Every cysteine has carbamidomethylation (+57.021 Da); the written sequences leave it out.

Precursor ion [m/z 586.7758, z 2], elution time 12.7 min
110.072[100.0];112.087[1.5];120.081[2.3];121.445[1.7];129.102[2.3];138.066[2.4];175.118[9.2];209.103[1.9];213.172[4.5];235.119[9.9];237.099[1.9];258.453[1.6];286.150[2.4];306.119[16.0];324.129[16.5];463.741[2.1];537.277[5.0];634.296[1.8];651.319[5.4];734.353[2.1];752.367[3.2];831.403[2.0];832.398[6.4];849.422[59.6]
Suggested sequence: DAHPTNSFQR
ID confidence: confident
Other contenders: -
Calculated mass: 1171.5370 Da; Precursor mass error: +0.0 ppm; Bonds covered: 5 of 9; Residues whose order the peaks leave open: D1-H3, S7-Q9
Assignments:
175.118 y1
537.277 y4
651.319 y5
752.367 y6
849.422 y7
324.129 b3
286.150 y2-NH3
634.296 y5-NH3
734.353 y6-H2O
831.403 y7-H2O
832.398 y7-NH3
306.119 b3-H2O
209.103 internal AH
235.119 internal HP
110.072 H immonium
112.087 R-NH3 immonium
120.081 F immonium

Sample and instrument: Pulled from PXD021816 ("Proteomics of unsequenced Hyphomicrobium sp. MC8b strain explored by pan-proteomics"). Species of origin: Hyphomicrobium sp. MC8b. The sample: strain: MC8b; material: cells; medium: mineral minimal medium; time: exponential phase; genome: PRJEB40967. Peptides were produced with trypsin as the protease. The data come from Q Exactive HF.